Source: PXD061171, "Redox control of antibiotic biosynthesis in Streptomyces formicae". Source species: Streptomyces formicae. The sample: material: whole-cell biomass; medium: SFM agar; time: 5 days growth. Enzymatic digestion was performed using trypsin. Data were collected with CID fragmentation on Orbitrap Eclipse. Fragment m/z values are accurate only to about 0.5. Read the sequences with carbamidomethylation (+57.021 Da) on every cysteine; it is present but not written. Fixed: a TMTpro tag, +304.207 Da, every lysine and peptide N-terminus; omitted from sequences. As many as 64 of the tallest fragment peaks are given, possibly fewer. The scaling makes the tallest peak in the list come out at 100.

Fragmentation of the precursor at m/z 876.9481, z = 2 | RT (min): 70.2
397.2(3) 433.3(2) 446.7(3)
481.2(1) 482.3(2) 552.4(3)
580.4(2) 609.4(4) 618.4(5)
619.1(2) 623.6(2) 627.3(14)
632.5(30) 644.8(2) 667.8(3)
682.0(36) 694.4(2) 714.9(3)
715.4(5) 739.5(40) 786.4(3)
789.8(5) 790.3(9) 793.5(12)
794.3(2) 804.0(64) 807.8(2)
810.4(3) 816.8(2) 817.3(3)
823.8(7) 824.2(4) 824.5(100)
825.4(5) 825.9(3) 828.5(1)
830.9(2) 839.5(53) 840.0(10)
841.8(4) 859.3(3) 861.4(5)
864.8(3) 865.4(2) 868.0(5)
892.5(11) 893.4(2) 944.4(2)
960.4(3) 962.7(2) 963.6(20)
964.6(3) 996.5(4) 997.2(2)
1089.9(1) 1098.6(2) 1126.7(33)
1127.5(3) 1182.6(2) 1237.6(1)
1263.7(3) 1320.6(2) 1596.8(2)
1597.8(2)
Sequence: QFNVVAYHVDEAG 99%
Modifications: only the fixed ones | Elemental formula: C73[13C]7H118N18[15N]2O24 | Monoisotopic mass: 1751.8803 Da | Share of listed intensity explained: 63% | Bonds covered: 12 of 12 | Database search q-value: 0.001 | From protein: Serine hydroxymethyltransferase (glyA, A0A291QG22) | Neutral mass: 1751.882 Da | Residues the ladder does not order: none
Peak annotations: 804.0 = b11 2+, 839.5 = b12 2+, 739.5 = b10 2+, 682.0 = b9 2+, 1126.7 = b7, 632.5 = b8 2+, 963.6 = b6, 627.3 = y6, 793.5 = b4, 892.5 = b5, 790.3 = y7, 861.4 = y8, 868.0 = precursor-H2O 2+, 609.4 = y6-H2O, 552.4 = a2, 960.4 = y9, 964.6 = b6 isotope, 1263.7 = b8, 1127.5 = b7 isotope, 1098.6 = a7, 694.4 = b3, 893.4 = b5 isotope, 794.3 = b4 isotope, 433.3 = b1, 580.4 = b2